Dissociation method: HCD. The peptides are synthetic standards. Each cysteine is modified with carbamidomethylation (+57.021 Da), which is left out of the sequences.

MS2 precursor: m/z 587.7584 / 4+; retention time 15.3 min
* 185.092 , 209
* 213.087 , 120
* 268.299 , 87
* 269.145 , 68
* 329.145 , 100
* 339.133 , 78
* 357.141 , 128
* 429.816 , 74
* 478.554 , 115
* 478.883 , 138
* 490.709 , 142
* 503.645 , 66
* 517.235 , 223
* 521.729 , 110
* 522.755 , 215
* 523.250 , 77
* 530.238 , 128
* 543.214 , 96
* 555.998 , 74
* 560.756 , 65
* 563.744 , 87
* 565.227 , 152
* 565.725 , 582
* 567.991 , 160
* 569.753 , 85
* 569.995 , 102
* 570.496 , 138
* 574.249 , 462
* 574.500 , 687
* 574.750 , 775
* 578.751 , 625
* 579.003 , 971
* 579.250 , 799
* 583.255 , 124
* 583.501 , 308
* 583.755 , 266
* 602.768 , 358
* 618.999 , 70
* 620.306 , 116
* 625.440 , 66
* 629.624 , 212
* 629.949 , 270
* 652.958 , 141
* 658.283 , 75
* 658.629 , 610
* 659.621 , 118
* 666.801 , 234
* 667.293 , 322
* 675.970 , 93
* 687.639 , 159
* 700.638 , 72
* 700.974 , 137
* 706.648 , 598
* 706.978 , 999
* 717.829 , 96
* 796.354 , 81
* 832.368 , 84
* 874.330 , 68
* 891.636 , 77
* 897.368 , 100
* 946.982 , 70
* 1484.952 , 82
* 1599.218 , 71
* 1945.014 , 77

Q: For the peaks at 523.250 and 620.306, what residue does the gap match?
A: The residue matching the gap of 97.056 is proline (P), residue mass 97.053.

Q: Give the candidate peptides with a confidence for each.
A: ETGSSSHAGTTQCSIHSPSSSSR (almost certain, 99%)

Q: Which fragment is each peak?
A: 523.25 [y5] | 620.31 [y6] | 522.76 [y10^2+] | 602.77 [y11^2+] | 666.80 [y12^2+] | 478.55 [y13^3+] | 796.35 [y15^2+] | 629.62 [y18^3+] | 658.63 [y19^3+] | 687.64 [y20^3+] | 706.65 [y21^3+] | 530.24 [y21^4+] | 667.29 [b20^3+] | 658.28 [y12-NH3^2+] | 213.09 [b2-H2O] | 357.14 [b4-H2O] | 897.37 [b10-H2O] | 563.74 [b12-H2O^2+] | 583.26 [p-H2O^4+] | 583.50 [p-NH3^4+] | 583.76 [p-NH3^4+ iso1] | 706.98 [y21^3+ iso1]